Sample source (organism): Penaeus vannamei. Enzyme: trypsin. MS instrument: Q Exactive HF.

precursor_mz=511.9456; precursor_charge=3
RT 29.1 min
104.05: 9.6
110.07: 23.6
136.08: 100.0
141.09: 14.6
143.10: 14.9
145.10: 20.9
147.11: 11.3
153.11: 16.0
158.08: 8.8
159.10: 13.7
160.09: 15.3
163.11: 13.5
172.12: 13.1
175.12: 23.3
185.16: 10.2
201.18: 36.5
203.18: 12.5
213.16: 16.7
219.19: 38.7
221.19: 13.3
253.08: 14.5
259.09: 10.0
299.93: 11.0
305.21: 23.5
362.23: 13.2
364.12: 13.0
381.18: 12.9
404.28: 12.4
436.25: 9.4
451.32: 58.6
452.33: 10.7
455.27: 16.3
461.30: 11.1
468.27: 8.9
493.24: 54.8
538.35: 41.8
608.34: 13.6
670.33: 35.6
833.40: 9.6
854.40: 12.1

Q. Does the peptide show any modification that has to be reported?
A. Yes. To be listed: an iTRAQ 8-plex tag on the N-terminus and an iTRAQ 8-plex tag on K9.

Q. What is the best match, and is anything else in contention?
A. (+304.21)-MTAMDAASK(+304.21)
Certainty: 99%
Other candidates: -

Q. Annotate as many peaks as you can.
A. M immonium = 104.05, whole tag = 305.21, b1 = 436.25, y1 = 451.32, y2 = 538.35, b3 = 608.34, b5 = 854.40

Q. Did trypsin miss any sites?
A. Missed cleavages: none.

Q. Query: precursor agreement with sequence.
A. The theoretical value, m/z 511.9457, yields a relative error of -0.2 ppm.

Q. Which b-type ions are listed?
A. b1, b3 and b5.

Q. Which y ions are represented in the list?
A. y1 and y2.